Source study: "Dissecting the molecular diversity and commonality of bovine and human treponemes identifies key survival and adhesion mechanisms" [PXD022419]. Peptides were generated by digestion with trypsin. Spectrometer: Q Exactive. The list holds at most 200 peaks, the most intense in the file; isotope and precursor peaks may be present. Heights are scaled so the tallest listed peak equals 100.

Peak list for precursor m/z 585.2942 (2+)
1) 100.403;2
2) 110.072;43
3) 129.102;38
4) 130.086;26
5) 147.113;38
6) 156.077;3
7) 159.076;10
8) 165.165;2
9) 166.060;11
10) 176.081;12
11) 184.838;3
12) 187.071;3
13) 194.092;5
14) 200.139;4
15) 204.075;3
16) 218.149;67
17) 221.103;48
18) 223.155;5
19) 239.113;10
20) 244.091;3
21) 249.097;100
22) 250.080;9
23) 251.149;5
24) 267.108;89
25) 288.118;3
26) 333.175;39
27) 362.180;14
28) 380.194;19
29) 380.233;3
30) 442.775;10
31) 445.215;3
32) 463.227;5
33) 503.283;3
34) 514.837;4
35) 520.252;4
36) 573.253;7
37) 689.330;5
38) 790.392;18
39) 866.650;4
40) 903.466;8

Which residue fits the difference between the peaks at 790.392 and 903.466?
The spacing of 113.074 matches leucine or isoleucine (L/I), whose residue mass is 113.084.

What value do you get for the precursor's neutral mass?
The m/z less the proton mass (1.00728), all multiplied by 2, is 1168.574 Da.

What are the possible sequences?
EHLTGEGLN[+0.9840]AK
Est. probability: 99%
Other candidates: none

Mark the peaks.
imm(H) at 110.072, y1-H2O at 129.102, y1-NH3 at 130.086, y1 at 147.113, internal-TG at 159.076, internal-GE at 187.071, y2-H2O at 200.139, y2 at 218.149, internal-HL-CO at 223.155, a2 at 239.113, internal-GEG at 244.091, b2-H2O at 249.097, internal-HL at 251.149, b2 at 267.108, internal-TGE at 288.118, y3 at 333.175, b3-H2O at 362.180, b3 at 380.194, b4-H2O at 463.227, y5 at 503.283, b5-H2O at 520.252, y8 at 790.392, y9 at 903.466

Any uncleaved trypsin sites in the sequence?
None.

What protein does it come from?
Thioredoxin (HMPREF9195_02120, A0AA87TEA1, Treponema medium), residues 85 to 95.